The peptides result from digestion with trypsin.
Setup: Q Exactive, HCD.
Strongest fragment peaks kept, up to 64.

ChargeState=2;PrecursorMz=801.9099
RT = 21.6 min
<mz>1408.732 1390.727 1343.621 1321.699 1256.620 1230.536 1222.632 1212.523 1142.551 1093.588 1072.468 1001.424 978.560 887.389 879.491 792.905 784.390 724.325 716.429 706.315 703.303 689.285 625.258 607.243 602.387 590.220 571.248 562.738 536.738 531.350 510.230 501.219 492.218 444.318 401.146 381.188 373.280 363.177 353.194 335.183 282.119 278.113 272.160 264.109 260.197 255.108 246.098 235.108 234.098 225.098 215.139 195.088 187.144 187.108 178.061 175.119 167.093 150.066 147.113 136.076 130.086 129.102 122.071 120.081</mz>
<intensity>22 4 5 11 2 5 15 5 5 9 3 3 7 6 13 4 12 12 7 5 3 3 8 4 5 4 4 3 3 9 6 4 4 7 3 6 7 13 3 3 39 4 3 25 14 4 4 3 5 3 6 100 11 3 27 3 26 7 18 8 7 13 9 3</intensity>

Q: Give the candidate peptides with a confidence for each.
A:
* GHSVEDVYNASALIK (99%)

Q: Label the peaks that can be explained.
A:
| m/z | ion |
|---|---|
| 129.102 | y1-H2O |
| 130.086 | y1-NH3 |
| 136.076 | immonium Y |
| 147.113 | y1 |
| 167.093 | a2 |
| 187.108 | internal SV |
| 195.088 | b2 |
| 225.098 | internal HS |
| 260.197 | y2 |
| 264.109 | b3-H2O |
| 272.160 | internal SAL |
| 278.113 | internal YN |
| 282.119 | b3 |
| 353.194 | a4 |
| 363.177 | b4-H2O |
| 373.280 | y3 |
| 381.188 | b4 |
| 444.318 | y4 |
| 492.218 | b5-H2O |
| 501.219 | b9++ |
| 510.230 | b5 |
| 531.350 | y5 |
| 536.738 | b10++ |
| 571.248 | b11-H2O++ |
| 602.387 | y6 |
| 607.243 | b6-H2O |
| 625.258 | b6 |
| 706.315 | b7-H2O |
| 716.429 | y7 |
| 724.325 | b7 |
| 792.905 | prec-H2O++ |
| 879.491 | y8 |
| 887.389 | b8 |
| 978.560 | y9 |
| 1001.424 | b9 |
| 1072.468 | b10 |
| 1093.588 | y10 |
| 1212.523 | b12-H2O |
| 1222.632 | y11 |
| 1230.536 | b12 |
| 1321.699 | y12 |
| 1343.621 | b13 |
| 1390.727 | y13-H2O |
| 1408.732 | y13 |

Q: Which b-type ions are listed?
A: b2, b3, b4, b5, b6, b7, b8, b9, b10, b12 and b13.

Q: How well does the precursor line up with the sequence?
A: The calculated value is m/z 801.9097, and the resulting error is +0.2 ppm.

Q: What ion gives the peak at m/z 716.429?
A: The peak at m/z 716.429 belongs to y7, i.e. the last 7 residues (NASALIK), charge 1+.

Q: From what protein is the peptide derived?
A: Radical SAM domain protein (Cthe_0930, A3DDY5, Acetivibrio thermocellus), residues 137 to 151.